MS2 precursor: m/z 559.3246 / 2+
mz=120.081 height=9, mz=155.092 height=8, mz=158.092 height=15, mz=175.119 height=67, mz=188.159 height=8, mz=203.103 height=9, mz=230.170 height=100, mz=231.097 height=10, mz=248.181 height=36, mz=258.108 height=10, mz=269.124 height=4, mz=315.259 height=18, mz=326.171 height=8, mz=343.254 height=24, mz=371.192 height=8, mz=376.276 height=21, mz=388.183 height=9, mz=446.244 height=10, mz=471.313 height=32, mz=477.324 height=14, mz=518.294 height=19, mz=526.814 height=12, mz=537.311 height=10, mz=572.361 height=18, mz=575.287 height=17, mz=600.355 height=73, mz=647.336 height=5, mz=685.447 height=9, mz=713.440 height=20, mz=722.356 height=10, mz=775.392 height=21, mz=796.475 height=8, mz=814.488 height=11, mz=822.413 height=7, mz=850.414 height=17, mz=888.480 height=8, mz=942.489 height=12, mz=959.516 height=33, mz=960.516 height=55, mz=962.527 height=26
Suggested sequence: [TMT6plex]-IQEITER (prob. 70%); else [TMT6plex]-IQELTER (prob. 25%)
Observed mass: 1116.635 Da
Matched peaks, taking the likeliest candidate:
158.092  y1-17
175.119  y1
203.103  int. TE-28
230.170  tag ion
231.097  int. TE
258.108  int. QE
315.259  a1
343.254  b1
371.192  int. QEI
388.183  y3-17
471.313  b2
518.294  y4
572.361  a3
600.355  b3
647.336  y5
685.447  a4
713.440  b4
775.392  y6
796.475  b5-18
814.488  b5

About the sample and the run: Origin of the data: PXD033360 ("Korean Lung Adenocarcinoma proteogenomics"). Sample from Homo sapiens. Conditions of this sample: material: lung tissue; clinical group: never-smoker lung adenocarcinoma without EGFR or ALK alteration; extract: tryptic peptides, high-pH reversed-phase fraction, global proteome; fraction: 5. For digestion, trypsin was used. Acquisition details: instrument Q Exactive, fragmentation HCD.